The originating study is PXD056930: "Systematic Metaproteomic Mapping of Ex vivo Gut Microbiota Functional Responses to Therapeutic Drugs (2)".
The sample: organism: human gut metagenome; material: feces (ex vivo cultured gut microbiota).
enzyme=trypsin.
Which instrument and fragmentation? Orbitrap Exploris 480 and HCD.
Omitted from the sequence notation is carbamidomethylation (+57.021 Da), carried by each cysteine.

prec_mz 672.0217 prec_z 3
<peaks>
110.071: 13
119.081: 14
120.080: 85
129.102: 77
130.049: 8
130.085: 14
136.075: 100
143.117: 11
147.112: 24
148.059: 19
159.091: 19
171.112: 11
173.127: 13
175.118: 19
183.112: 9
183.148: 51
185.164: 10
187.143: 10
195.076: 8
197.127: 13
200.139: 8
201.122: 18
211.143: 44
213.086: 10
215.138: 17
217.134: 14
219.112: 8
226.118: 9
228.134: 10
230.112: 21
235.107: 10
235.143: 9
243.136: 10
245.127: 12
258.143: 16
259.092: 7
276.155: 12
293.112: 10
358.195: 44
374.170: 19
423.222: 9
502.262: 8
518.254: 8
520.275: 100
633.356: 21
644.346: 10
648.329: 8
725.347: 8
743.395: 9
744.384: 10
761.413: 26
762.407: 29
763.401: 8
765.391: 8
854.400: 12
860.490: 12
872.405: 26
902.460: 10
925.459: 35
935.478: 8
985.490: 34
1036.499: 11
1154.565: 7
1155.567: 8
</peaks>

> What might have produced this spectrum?
IKDVSFAVTQYEIPFEK [secure]

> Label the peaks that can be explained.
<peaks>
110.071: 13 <?>
119.081: 14 <?>
120.080: 85 <Imm-F>
129.102: 77 <y1-H2O>
130.049: 8 <?>
130.085: 14 <y1-NH3>
136.075: 100 <Imm-Y>
143.117: 11 <internal-AV-CO>
147.112: 24 <y1>
148.059: 19 <?>
159.091: 19 <?>
171.112: 11 <internal-AV>
173.127: 13 <internal-VT-CO>
175.118: 19 <?>
183.112: 9 <internal-VT-H2O>
183.148: 51 <internal-IP-CO>
185.164: 10 <?>
187.143: 10 <?>
195.076: 8 <?>
197.127: 13 <?>
200.139: 8 <?>
201.122: 18 <internal-VT>
211.143: 44 <internal-IP>
213.086: 10 <?>
215.138: 17 <?>
217.134: 14 <internal-PF-CO>
219.112: 8 <internal-FA>
226.118: 9 <?>
228.134: 10 <?>
230.112: 21 <internal-TQ>
235.107: 10 <internal-SF>
235.143: 9 <?>
243.136: 10 <?>
245.127: 12 <internal-PF>
258.143: 16 <y2-H2O>
259.092: 7 <?>
276.155: 12 <y2>
293.112: 10 <internal-YE>
358.195: 44 <?>
374.170: 19 <internal-PFE>
423.222: 9 <y3>
502.262: 8 <y4-H2O>
518.254: 8 <y8-H2O^2>
520.275: 100 <y4>
633.356: 21 <y5>
644.346: 10 <?>
648.329: 8 <?>
725.347: 8 <?>
743.395: 9 <?>
744.384: 10 <b7-NH3>
761.413: 26 <b7>
762.407: 29 <y6>
763.401: 8 <?>
765.391: 8 <?>
854.400: 12 <?>
860.490: 12 <b8>
872.405: 26 <?>
902.460: 10 <?>
925.459: 35 <y7>
935.478: 8 <?>
985.490: 34 <?>
1036.499: 11 <y8-NH3>
1154.565: 7 <y9>
1155.567: 8 <y9 13C>
</peaks>